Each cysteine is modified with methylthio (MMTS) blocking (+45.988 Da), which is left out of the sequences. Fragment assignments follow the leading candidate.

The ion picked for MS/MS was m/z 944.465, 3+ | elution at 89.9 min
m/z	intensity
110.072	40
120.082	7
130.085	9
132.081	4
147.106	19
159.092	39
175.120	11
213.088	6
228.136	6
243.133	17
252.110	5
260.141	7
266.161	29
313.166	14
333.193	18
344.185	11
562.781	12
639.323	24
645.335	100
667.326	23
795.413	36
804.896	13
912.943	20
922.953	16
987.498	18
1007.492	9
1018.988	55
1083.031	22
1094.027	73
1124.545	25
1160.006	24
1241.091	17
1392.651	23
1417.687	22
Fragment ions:
* 333.193 = y2
* 645.335 = y5
* 987.498 = y8
* 1124.545 = y9
* 562.781 = y9^2
* 912.943 = y16^2
* 1018.988 = y18^2
* 1083.031 = y19^2
* 243.133 = b2
* 344.185 = b3
* 667.326 = b5
* 795.413 = b6
* 1007.492 = b8
* 804.896 = b14^2
* 922.953 = b16^2
* 1094.027 = b19^2
* 130.085 = y1-17
* 1241.091 = b22-18^2
* 639.323 = a5
* 213.088 = int PD
* 228.136 = int NL
* 252.110 = int HN
* 266.161 = int HK
* 110.072 = immonium H
* 159.092 = immonium W
Top candidate: IETWHKPDLGTSENVHNLDPNTWK
Probability: 0.90
Other candidates: nothing close
Formula: C126H187N35O40
Theoretical neutral mass: 2830.3675 Da
Backbone bonds with an ion: 10 of 23
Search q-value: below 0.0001
Stretches of unproven order: I1-E2, W4-H5, P7-D8, L9-N14, N17-D19, P20-T22, W23-K24

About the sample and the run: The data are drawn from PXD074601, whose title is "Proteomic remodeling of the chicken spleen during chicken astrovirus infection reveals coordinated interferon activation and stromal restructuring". The specimen is from Gallus gallus. The protease used was trypsin. Run on Q Exactive.